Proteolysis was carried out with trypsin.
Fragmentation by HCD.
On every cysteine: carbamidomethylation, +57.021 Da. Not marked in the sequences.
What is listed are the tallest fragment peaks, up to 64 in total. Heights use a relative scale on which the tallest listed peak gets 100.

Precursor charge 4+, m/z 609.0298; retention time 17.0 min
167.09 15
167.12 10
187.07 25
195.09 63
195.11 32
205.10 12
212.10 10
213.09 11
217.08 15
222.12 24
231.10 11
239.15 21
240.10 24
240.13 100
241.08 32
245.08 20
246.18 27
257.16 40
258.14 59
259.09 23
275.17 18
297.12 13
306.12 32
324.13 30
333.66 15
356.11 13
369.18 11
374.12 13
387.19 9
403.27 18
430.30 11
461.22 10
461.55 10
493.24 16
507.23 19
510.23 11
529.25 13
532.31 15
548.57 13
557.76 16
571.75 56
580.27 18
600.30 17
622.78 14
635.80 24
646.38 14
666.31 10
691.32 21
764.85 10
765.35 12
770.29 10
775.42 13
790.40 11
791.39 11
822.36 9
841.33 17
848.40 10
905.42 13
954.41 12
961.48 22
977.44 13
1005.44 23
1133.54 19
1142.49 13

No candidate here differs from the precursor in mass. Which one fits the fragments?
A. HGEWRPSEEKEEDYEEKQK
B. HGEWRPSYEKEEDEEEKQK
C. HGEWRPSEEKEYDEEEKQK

B
Matched b and y ions by option: 7 for A, 17 for B and 13 for C.

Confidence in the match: 99%
Fragment annotation: a2 (167.09), b2 (195.09), y2-H2O (257.16), y2-NH3 (258.14), y2 (275.17), b3-H2O (306.12), b3 (324.13), b5^2+ (333.66), EED-H2O internal (356.11), EED internal (374.12), y6-NH3^2+ (387.19), y3 (403.27), b8^2+ (507.23), b12^3+ (510.23), GEWR internal (529.25), y4 (532.31), b13^3+ (548.57), b9^2+ (571.75), b10^2+ (635.80), b5 (666.31), b11-H2O^2+ (691.32), b12^2+ (764.85), b12^2+ 13C (765.35), y6 (790.40), b13^2+ (822.36), y7 (905.42), b9 (1142.49)